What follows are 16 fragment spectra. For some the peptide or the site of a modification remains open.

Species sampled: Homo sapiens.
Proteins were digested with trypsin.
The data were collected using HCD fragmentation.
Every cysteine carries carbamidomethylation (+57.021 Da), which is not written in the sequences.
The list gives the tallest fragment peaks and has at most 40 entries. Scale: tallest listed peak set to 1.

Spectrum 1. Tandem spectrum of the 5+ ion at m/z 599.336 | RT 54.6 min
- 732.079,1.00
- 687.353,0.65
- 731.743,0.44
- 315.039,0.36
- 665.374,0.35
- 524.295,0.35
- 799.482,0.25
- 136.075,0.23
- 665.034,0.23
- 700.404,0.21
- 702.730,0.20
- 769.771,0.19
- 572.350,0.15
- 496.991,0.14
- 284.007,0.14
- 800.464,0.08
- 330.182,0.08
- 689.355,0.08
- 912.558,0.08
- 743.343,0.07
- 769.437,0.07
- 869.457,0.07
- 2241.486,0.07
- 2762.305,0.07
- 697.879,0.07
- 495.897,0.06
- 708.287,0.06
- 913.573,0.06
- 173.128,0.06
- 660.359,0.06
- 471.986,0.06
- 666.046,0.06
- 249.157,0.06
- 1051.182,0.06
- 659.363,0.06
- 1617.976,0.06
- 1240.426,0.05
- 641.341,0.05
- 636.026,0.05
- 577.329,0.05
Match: NRPGVYISLSAHRSWVEKIVQGVQLR (90%)
Fragment matches:
572.35 y5
700.40 y6
799.48 y7
912.56 y8
636.03 y16^3+
665.03 y17^3+
702.73 y18^3+
731.74 y19^3+
769.44 y20^3+
524.30 b5
687.35 b6
869.46 b8-18
659.36 a6
136.08 imm. Y
665.37 y17^3+ M+1
732.08 y19^3+ M+1
769.77 y20^3+ M+1

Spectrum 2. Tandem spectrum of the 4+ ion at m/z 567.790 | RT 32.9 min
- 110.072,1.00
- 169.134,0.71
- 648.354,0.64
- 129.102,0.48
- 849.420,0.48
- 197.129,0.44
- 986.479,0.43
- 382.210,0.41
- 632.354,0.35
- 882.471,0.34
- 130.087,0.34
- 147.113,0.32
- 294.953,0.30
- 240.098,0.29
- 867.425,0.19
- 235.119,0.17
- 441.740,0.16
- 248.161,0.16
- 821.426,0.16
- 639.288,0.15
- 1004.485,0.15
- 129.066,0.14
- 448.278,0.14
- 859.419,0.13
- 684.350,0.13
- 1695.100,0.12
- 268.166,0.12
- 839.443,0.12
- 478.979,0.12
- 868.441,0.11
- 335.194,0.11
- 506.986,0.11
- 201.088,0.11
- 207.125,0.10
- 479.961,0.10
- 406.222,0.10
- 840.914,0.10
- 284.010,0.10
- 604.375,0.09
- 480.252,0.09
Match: EQDQRPLHPVAN[+0.9840]PHAEISTK (90%)
Fragment matches:
147.11 y1
248.16 y2
335.19 y3
448.28 y4
648.35 y6
882.47 y8
441.74 y8^2+
1004.49 b8
129.10 y1-18
130.09 y1-17
240.10 b2-18
639.29 b5-18
849.42 b7-18
986.48 b8-18
169.13 internal-PV-28
197.13 internal-PV
201.09 internal-AE
207.13 internal-HP-28
235.12 internal-HP
268.17 internal-PVA
110.07 imm. H

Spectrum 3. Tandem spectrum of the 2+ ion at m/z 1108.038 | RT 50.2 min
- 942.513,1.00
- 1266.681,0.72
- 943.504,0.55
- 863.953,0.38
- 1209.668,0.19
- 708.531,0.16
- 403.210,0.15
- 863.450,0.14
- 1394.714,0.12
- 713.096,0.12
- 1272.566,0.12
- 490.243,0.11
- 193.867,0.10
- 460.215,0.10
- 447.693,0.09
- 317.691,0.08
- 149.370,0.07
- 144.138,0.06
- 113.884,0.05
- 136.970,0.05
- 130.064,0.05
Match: EEETPAYQGPGIPELLSPMR at M+1 (90%)
Fragment matches:
403.21 y3
490.24 y4
942.51 y8
1209.67 y11
1266.68 y12
863.45 y16^2+
1272.57 b12
460.22 internal-PAYQ
863.95 y16^2+ M+1

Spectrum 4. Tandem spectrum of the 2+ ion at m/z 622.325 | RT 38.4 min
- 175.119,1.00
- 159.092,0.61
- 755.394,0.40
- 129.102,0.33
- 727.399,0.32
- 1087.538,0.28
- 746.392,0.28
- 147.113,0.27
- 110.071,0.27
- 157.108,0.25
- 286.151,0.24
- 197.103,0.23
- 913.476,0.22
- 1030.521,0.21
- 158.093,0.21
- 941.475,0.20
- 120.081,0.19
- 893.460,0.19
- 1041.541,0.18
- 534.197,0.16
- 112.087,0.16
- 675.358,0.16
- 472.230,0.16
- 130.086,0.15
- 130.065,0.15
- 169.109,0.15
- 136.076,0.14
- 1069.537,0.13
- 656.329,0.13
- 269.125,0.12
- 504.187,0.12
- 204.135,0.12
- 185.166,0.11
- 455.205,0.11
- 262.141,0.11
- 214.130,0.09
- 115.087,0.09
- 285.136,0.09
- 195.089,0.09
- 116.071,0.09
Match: RGHFASVWQR (99%)
Fragment matches:
175.12 y1
675.36 y5
746.39 y6
893.46 y7
1030.52 y8
1087.54 y9
214.13 b2
656.33 b6
755.39 b7
941.48 b8
1069.54 b9
157.11 y1-18
158.09 y1-17
286.15 y2-17
472.23 y3-17
197.10 b2-17
727.40 a7
913.48 a8
1041.54 a9
195.09 internal-GH
285.14 internal-HF
110.07 imm. H
112.09 imm. R-17
120.08 imm. F
159.09 imm. W

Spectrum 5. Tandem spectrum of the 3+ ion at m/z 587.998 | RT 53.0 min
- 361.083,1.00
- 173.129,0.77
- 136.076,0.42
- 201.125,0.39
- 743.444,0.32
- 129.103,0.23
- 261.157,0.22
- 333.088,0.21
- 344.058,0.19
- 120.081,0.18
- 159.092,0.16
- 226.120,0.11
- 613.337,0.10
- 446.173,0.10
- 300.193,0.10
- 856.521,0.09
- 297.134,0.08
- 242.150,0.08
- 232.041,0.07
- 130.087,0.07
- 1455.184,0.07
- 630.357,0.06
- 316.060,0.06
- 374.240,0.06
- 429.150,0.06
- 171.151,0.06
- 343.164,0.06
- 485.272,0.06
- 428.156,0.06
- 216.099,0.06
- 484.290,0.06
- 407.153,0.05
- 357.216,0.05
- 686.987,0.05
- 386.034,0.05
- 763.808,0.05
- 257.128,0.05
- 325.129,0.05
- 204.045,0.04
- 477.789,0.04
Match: SLVVTNEYLLQQLNK (99%)
Fragment matches:
261.16 y2
374.24 y3
630.36 y5
743.44 y6
856.52 y7
201.13 b2
300.19 b3
129.10 y1-18
130.09 y1-17
357.22 y3-17
484.29 y4-18
485.27 y4-17
613.34 y5-17
173.13 a2
216.10 internal-TN
242.15 internal-LQ
257.13 internal-QQ
136.08 imm. Y

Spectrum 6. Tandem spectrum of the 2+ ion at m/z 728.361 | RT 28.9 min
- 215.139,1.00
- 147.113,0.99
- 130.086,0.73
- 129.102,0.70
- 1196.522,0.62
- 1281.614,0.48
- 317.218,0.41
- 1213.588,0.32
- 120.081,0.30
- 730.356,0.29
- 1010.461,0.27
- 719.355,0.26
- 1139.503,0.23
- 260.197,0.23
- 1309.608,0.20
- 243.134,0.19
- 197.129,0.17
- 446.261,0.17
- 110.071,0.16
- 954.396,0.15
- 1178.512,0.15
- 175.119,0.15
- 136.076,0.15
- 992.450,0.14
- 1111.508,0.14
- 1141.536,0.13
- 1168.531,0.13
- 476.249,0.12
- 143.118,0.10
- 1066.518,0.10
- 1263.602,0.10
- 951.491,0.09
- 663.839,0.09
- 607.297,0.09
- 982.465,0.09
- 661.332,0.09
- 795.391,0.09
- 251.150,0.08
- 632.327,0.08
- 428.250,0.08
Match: EIFDRYGEEGLK (99%)
Fragment matches:
147.11 y1
260.20 y2
317.22 y3
446.26 y4
632.33 y6
795.39 y7
951.49 y8
476.25 y8^2+
1066.52 y9
1213.59 y10
607.30 y10^2+
663.84 y11^2+
243.13 b2
661.33 b5
1010.46 b8
1139.50 b9
1196.52 b10
1309.61 b11
129.10 y1-18
130.09 y1-17
428.25 y4-18
992.45 b8-18
1178.51 b10-18
215.14 a2
982.47 a8
1111.51 a9
1168.53 a10
1281.61 a11
719.36 precursor-18^2+
120.08 imm. F
136.08 imm. Y

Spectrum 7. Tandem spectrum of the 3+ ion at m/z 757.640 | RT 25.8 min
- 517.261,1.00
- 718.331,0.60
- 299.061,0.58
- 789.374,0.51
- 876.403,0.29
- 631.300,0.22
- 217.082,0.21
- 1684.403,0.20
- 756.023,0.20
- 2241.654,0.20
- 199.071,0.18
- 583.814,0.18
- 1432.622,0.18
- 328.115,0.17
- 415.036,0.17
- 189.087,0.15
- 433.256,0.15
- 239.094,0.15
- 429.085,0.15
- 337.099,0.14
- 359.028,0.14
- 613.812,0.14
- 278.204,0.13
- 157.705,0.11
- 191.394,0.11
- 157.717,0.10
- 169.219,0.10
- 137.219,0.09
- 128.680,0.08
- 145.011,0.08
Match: DTESSSENTTDNNSASNPGSEK (90%)
Fragment matches:
517.26 y5
631.30 y6
718.33 y7
789.37 y8
876.40 y9
217.08 b2
199.07 b2-18
328.12 b3-18
189.09 a2

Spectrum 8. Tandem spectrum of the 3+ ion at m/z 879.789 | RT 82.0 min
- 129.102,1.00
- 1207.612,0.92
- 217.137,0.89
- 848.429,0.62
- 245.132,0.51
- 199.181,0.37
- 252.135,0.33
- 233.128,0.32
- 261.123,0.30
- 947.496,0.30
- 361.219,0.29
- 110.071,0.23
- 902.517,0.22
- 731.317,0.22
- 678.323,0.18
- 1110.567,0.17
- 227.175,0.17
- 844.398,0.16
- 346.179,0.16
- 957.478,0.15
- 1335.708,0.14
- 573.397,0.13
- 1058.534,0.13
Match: MLTPAFHYDILKPYVGLMADSVR (90%)
Fragment matches:
361.22 y3
678.32 y6
848.43 y8
947.50 y9
1110.57 y10
1207.61 y11
1335.71 y12
245.13 b2
346.18 b3
217.14 a2
199.18 internal-IL-28
227.18 internal-IL
233.13 internal-PY-28
261.12 internal-PY
731.32 internal-PAFHYD
110.07 imm. H

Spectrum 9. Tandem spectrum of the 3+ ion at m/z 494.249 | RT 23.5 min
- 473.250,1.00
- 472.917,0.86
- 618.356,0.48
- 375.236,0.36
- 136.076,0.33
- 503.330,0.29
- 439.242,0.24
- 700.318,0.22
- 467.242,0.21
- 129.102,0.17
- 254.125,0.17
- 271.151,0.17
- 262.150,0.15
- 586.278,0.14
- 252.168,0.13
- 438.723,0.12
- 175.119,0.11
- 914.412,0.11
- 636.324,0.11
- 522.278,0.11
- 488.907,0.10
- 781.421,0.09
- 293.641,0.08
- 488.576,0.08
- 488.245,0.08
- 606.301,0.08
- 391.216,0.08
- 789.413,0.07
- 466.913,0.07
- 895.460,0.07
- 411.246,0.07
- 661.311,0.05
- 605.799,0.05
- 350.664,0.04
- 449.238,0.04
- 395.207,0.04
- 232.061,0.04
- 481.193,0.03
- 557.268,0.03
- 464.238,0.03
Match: NRPAM[+15.9949]NYDKLSR (99%)
Fragment matches:
175.12 y1
262.15 y2
375.24 y3
503.33 y4
252.17 y4^2+
618.36 y5
781.42 y6
391.22 y6^2+
895.46 y7
557.27 y9^2+
605.80 y10^2+
271.15 b2
439.24 b4
586.28 b5
293.64 b5^2+
700.32 b6
350.66 b6^2+
254.13 b2-17
522.28 b5-64
636.32 b6-64
914.41 b8-64
481.19 b8-17^2+
411.25 a4
472.92 precursor-64^3+
488.25 precursor-18^3+
488.58 precursor-17^3+
136.08 imm. Y
473.25 precursor-64^3+ M+1
488.91 precursor-17^3+ M+1

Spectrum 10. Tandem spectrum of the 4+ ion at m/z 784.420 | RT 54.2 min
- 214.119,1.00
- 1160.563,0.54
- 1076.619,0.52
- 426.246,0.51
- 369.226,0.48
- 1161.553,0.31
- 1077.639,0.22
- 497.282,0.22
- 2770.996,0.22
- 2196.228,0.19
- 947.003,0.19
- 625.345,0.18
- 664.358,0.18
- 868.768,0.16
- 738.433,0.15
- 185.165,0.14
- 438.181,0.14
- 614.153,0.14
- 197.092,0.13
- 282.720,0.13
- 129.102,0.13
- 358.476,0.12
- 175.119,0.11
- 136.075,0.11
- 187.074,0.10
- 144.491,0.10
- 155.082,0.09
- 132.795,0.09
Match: QRHELLLGAGSGPGAGQQQATPGALLQAGPPR at M+1 (75%); else QRHELLLGAGSGPGAGQQQ[+0.9840]ATPGALLQAGPPR (5%); else QRHELLLGAGSGPGAGQ[+0.9840]QQATPGALLQAGPPR (5%); else QRHELLLGAGSGPGAGQQ[+0.9840]QATPGALLQAGPPR (5%)
Fragment matches (first sequence):
175.12 y1
369.23 y3
426.25 y4
497.28 y5
625.35 y6
738.43 y7
1076.62 y11
664.36 b5

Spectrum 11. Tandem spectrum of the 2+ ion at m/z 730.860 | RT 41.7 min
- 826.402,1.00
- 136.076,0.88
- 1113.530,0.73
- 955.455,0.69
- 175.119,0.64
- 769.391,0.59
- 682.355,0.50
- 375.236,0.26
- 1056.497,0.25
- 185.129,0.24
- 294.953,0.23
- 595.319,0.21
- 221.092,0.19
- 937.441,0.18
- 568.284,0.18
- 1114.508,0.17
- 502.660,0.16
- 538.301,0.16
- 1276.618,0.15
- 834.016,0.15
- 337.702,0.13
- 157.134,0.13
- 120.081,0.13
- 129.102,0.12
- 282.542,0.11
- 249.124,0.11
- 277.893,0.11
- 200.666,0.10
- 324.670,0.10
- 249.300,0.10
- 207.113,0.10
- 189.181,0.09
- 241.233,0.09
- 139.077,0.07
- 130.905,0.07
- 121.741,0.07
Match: IAYGTQ[+0.9840]GSSGYSLR (90%)
Fragment matches:
175.12 y1
375.24 y3
538.30 y4
595.32 y5
682.36 y6
769.39 y7
826.40 y8
955.46 y9
1056.50 y10
1113.53 y11
185.13 b2
937.44 y9-18
157.13 a2
221.09 internal-YG
136.08 imm. Y

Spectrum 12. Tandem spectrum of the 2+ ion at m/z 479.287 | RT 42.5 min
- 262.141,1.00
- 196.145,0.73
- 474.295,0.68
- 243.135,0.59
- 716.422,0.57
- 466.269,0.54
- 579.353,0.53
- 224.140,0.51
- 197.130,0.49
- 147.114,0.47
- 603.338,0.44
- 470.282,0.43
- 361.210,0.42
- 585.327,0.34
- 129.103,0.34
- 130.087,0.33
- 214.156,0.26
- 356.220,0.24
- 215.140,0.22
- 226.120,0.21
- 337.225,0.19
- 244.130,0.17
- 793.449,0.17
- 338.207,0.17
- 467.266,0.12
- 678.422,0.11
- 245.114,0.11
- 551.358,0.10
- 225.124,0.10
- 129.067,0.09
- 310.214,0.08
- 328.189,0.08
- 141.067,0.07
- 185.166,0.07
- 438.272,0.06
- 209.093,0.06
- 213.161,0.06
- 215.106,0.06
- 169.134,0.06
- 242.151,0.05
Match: QLLELVDK (99%)
Fragment matches:
147.11 y1
262.14 y2
361.21 y3
474.30 y4
603.34 y5
716.42 y6
242.15 b2
129.10 y1-18
130.09 y1-17
244.13 y2-18
245.11 y2-17
585.33 y5-18
224.14 b2-18
225.12 b2-17
337.23 b3-18
338.21 b3-17
466.27 b4-18
579.35 b5-18
678.42 b6-18
793.45 b7-18
214.16 a2
470.28 precursor-18^2+
185.17 internal-LV-28
213.16 internal-LV
215.11 internal-VD
215.14 internal-LE-28
243.14 internal-LE
328.19 internal-LVD
356.22 internal-LLE

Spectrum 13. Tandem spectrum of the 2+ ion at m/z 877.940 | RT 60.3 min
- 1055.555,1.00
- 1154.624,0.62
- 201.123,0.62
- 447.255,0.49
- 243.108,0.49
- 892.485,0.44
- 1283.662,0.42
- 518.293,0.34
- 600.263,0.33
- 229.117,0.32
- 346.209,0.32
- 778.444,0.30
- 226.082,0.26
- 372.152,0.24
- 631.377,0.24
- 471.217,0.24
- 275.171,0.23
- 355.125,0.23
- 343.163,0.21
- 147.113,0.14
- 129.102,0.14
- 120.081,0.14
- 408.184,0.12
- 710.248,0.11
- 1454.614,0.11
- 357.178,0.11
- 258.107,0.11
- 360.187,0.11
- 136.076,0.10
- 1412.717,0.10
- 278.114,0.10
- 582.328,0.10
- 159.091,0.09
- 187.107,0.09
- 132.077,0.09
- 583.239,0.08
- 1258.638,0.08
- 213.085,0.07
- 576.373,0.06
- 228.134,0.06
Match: DINQEVYNFLATAGAK at M+1 (90%)
Fragment matches:
147.11 y1
275.17 y3
346.21 y4
447.26 y5
518.29 y6
631.38 y7
778.44 y8
892.49 y9
1055.56 y10
1154.62 y11
1283.66 y12
229.12 b2
343.16 b3
471.22 b4
600.26 b5
129.10 y1-18
583.24 b5-17
201.12 a2
228.13 internal-IN
243.11 internal-NQ
258.11 internal-QE
278.11 internal-YN
357.18 internal-QEV
372.15 internal-NQE
120.08 imm. F
136.08 imm. Y

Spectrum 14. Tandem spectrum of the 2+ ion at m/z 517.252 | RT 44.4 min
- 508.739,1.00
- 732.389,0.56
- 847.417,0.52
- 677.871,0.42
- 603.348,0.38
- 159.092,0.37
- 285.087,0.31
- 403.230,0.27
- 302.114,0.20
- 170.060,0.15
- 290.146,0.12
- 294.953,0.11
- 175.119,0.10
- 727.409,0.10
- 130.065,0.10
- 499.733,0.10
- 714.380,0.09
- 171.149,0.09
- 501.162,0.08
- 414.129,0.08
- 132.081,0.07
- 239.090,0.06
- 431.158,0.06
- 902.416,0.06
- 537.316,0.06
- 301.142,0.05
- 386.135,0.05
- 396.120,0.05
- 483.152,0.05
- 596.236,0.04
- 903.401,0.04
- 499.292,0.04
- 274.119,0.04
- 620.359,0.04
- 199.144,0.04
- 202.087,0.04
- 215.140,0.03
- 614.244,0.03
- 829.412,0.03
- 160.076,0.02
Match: WDESLLN[+0.9840]R (99%)
Fragment matches:
175.12 y1
290.15 y2
403.23 y3
603.35 y5
732.39 y6
847.42 y7
302.11 b2
431.16 b3
499.29 y4-17
714.38 y6-18
829.41 y7-18
274.12 a2
508.74 precursor-17^2+
159.09 imm. W

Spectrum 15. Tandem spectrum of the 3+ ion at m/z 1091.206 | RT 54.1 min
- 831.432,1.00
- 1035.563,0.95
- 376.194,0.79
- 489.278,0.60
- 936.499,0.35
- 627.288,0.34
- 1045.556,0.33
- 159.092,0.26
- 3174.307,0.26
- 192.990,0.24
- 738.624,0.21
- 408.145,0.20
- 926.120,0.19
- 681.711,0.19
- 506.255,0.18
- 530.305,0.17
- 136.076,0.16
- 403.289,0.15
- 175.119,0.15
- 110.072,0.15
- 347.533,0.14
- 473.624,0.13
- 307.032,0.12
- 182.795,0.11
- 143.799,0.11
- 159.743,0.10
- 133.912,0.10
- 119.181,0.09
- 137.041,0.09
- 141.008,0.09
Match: LNDHFPLVVWQTGSGTQTNMNVNEVISNR at M+1 (90%)
Fragment matches:
175.12 y1
376.19 y3
489.28 y4
831.43 y7
627.29 b5
936.50 b8
1035.56 b9
110.07 imm. H
159.09 imm. W

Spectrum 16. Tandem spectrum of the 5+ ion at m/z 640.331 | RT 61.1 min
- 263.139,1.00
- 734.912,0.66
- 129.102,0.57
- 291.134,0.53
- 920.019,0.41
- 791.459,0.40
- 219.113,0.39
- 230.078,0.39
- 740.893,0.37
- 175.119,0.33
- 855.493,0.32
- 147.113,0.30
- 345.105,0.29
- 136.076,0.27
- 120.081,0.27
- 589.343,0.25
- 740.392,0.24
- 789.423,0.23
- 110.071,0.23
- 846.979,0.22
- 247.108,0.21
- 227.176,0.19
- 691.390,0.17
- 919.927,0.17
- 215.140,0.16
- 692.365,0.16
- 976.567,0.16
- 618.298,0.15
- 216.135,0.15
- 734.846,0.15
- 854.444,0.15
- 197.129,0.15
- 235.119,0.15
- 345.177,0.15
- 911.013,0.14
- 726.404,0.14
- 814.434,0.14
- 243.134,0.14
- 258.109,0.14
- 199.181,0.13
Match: SKELTTEIDNN[+0.9840]IEQISSYKSEITELRR (20%); else SKELTTEIDN[+0.9840]NIEQISSYKSEITELRR (15%); else SKELTTEIDNNIEQ[+0.9840]ISSYKSEITELRR (10%); else SKELTTEIDNNIEQISSYKSEITELRR at M+1 (10%); else another sequence or form (45%)
Fragment matches (first sequence):
175.12 y1
216.14 b2
345.18 b3
136.08 imm. Y